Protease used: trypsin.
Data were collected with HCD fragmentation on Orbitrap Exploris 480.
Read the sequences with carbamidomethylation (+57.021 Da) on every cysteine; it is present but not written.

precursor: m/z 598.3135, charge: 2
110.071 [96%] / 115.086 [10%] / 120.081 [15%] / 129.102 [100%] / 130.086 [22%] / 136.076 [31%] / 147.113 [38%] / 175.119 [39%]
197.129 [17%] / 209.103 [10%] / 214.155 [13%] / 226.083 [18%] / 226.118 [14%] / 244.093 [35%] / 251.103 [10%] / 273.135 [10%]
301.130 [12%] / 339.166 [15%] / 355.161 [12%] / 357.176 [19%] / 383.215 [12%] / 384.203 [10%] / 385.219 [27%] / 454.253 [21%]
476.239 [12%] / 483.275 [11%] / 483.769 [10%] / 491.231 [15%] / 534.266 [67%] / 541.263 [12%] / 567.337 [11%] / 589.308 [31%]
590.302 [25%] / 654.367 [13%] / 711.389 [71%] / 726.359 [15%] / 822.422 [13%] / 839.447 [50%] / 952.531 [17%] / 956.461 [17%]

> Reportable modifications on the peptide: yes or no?
No modification to report.

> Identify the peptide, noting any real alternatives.
1) QDIQGSIAHAR, 0.99

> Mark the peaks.
110.071 [imm(H)], 175.119 [y1], 209.103 [int AH], 226.083 [b2-H2O], 244.093 [b2], 339.166 [b3-H2O], 357.176 [b3], 383.215 [y3], 454.253 [y4], 567.337 [y5], 589.308 [precursor-H2O²⁺], 654.367 [y6], 711.389 [y7], 822.422 [y8-NH3], 839.447 [y8], 952.531 [y9]

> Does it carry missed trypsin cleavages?
None were missed.